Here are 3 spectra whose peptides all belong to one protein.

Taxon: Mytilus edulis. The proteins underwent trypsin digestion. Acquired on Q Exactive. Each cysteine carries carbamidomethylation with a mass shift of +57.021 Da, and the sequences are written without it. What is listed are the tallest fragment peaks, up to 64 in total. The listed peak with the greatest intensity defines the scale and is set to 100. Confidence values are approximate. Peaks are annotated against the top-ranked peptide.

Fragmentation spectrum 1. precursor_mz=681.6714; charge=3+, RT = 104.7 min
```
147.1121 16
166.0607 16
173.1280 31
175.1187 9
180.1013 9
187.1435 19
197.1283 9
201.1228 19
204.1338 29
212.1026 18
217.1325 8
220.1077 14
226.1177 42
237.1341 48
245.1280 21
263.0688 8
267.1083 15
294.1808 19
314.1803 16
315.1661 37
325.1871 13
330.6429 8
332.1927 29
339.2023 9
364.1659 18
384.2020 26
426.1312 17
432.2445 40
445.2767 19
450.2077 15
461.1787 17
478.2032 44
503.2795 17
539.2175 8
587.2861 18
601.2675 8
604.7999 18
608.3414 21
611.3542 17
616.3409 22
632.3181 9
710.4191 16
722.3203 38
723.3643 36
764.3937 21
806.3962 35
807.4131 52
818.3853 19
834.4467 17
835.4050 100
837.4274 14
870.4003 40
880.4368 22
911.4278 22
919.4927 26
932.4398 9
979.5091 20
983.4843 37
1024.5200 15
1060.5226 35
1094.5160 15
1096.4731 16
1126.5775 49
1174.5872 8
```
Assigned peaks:
147.11,y1
204.13,y2
332.19,y3
445.28,y4
608.34,y5
723.36,y6
870.40,y7
983.48,y8
604.80,y10++
212.10,b2
478.20,b4
722.32,b6
835.41,b7
1060.52,b9
314.18,y3-H2O
315.17,y3-NH3
1094.52,y9-NH3
461.18,b4-NH3
818.39,b7-NH3
911.43,b15-H2O++
450.21,a4
807.41,a7
217.13,int PF-CO
226.12,int PQ
245.13,int PF
263.07,int M(ox)D
267.11,int EH
339.20,int LPQ
426.13,int M(ox)DY
539.22,int LM(ox)DY
601.27,int PQLM(ox)D
Best candidate: NPEHPFLPQLM(ox)DYIQGK (confidence 99%)
Another precursor seems to contribute: KYPNIFAIGDCFNAPTSK (3+, m/z 681.67): y4 432.24, y5 503.28, b5 616.34, y7 764.39, b7 834.45, y10 1096.47

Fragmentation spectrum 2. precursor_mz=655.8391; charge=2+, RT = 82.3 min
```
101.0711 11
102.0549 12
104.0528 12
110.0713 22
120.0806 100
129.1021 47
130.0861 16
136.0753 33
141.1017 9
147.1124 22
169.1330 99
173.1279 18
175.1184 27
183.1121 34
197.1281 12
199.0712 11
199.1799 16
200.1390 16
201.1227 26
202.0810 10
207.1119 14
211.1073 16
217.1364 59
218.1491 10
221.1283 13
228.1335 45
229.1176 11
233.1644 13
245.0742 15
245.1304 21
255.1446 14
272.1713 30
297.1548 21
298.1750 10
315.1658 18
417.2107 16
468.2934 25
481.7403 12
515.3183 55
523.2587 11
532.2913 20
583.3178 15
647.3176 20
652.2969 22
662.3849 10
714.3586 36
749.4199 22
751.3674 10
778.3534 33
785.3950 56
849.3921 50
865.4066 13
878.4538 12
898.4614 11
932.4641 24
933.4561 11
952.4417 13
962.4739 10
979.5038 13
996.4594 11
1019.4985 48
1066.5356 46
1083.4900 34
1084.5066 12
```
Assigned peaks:
147.11,y1
218.15,y2
515.32,y5
662.38,y6
749.42,y7
878.45,y8
979.50,y9
1066.54,y10
245.13,b2
129.10,y1-H2O
130.09,y1-NH3
200.14,y2-H2O
201.12,y2-NH3
962.47,y9-NH3
481.74,y9-NH3++
217.14,a2
647.32,parent-NH3++
298.18,int PSL
102.05,imm. E
104.05,imm. M
120.08,imm. F
Best candidate: LMSTESFPSLAK (confidence 99%)
Another precursor seems to contribute: LNSFAMDM(ox)IPR (2+, m/z 655.81): y1 175.12, b2 228.13, y2 272.17, b3 315.17, y4 532.29, y6 778.35, y7 849.39, y8 996.46, y9 1083.49

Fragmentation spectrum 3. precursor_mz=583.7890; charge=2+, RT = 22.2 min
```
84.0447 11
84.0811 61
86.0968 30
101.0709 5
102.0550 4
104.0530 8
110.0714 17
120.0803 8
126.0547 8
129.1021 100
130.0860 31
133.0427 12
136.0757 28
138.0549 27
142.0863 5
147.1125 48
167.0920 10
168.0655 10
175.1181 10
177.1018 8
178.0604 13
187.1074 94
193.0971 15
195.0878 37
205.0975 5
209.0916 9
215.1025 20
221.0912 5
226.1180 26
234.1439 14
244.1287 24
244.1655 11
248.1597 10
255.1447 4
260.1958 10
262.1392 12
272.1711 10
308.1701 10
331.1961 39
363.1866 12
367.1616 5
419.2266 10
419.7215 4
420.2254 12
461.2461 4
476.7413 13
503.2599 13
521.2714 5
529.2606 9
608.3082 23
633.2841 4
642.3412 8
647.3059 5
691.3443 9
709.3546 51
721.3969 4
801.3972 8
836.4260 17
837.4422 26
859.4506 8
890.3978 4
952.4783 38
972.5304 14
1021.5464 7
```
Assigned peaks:
147.11,y1
260.20,y2
420.23,y3
521.27,y4
608.31,y5
709.35,y6
837.44,y7
419.23,y7++
952.48,y8
476.74,y8++
215.10,b2
129.10,y1-H2O
130.09,y1-NH3
503.26,y4-H2O
691.34,y6-H2O
187.11,a2
84.08,imm. K-NH3
86.10,imm. L/I
133.04,imm. C(cam)
Best candidate: DVDKTSTCLK (confidence 99%)

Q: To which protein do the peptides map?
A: Small ribosomal subunit protein mS39 (MEDL_55204, A0A8S3UPG8).

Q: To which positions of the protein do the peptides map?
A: NPEHPFLPQLMDYIQGK (334-350), DVDKTSTCLK (579-588), LMSTESFPSLAK (589-600).

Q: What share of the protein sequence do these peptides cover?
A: Residue count: 39 covered of 619 total (6%).